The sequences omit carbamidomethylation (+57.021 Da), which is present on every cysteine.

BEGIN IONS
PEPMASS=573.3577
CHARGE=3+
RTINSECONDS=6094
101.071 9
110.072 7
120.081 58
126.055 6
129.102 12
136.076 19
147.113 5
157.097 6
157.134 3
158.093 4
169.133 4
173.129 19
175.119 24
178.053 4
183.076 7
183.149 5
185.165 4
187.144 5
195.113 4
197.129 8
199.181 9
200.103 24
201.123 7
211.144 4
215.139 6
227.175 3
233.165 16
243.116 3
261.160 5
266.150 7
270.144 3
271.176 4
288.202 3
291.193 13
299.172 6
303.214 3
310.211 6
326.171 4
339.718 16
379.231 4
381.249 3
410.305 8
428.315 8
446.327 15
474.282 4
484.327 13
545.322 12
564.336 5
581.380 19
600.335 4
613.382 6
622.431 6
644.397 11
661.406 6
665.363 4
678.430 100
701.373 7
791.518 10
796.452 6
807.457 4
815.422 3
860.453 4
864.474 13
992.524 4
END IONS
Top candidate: AQVSTLLTLLPPPVLR
Probability: 0.99
Monoisotopic mass: 1717.0502 Da | Error: +0.6 ppm | Explained intensity: 51% | Bond coverage: 9 of 15 | From protein: Trafficking protein particle complex subunit 14 (TRAPPC14, Q8WVR3) | Organism: Homo sapiens
Peak assignments:
ion	m/z
imm Q	101.071
y1-NH3	158.093
int. PV-CO	169.133
y1	175.119
b2-NH3	183.076
int. LP-CO	183.149
int. TL-CO	187.144
int. PP	195.113
int. PV	197.129
int. LL-CO	199.181
b2	200.103
int. LP	211.144
int. TL	215.139
int. LL	227.175
a3	271.176
y2	288.202
y5²⁺	291.193
b3	299.172
int. PVL	310.211
y6²⁺	339.718
y4	484.327
y5	581.380
b6	600.335
y6-NH3	661.406
y6	678.430
y7	791.518
b8-H2O	796.452
Apparently also in the isolation window: FLSPPALQGYVAWLR/3 at m/z 573.32, with b2 261.160, y3 474.282, y4 545.322, y6 807.457, y7 864.474

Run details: The sample derives from Homo sapiens. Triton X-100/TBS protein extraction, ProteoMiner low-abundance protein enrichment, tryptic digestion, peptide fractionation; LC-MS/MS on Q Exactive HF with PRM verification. Protein digestion was performed with trypsin. Which fragmentation method? HCD.